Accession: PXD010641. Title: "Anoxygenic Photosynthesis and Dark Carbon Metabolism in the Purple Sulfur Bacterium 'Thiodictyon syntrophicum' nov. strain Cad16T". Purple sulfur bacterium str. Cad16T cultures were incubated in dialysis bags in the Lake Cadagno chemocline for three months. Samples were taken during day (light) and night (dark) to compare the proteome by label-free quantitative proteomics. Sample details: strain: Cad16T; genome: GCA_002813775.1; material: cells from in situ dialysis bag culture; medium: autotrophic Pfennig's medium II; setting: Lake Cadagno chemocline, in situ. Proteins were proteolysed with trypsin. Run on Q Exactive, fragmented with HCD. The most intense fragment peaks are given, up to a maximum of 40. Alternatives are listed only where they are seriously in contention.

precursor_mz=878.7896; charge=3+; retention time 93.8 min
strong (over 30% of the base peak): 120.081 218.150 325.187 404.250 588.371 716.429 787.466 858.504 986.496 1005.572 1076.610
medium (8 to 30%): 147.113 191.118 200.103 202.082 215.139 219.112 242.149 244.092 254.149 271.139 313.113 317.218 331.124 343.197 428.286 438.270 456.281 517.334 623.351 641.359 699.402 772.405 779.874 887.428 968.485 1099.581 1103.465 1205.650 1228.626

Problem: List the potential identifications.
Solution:
1. AGLTLGQMDVIESNEAFAAQALSVAK: confident, 99%

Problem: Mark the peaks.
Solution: 858.50 -> y9; 1005.57 -> y10; 787.47 -> y8; 404.25 -> y4; 1076.61 -> y11; 986.50 -> b10; 120.08 -> immonium F; 325.19 -> b4-H2O; 588.37 -> y6; 716.43 -> y7; 218.15 -> y2; 517.33 -> y5; 968.49 -> b10-H2O; 343.20 -> b4; 1099.58 -> b11; 438.27 -> b5-H2O; 331.12 -> ESN internal; 244.09 -> NE internal; 887.43 -> b9; 456.28 -> b5; 202.08 -> SN internal; 147.11 -> y1; 641.36 -> b7; 219.11 -> AF internal; 317.22 -> y3; 271.14 -> AAQ internal; 428.29 -> a5; 191.12 -> AF-CO internal; 699.40 -> y7-NH3; 623.35 -> b7-H2O; 1228.63 -> b12; 313.11 -> ESN-H2O internal; 1205.65 -> y12; 200.10 -> AQ internal; 215.14 -> LT internal; 242.15 -> b3; 772.41 -> b8

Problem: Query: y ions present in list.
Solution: y1, y2, y3, y4, y5, y6, y7, y8, y9, y10, y11 and y12.

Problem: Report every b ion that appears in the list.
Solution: b3, b4, b5, b7, b8, b9, b10, b11 and b12.

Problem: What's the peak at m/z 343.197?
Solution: The peak at m/z 343.197 comes from b4, that is, the first 4 residues (AGLT), charge 1+.

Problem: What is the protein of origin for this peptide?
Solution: Acetyl-CoA acetyltransferase (THSYN_06770, A0A2K8U520), residues 304 to 329.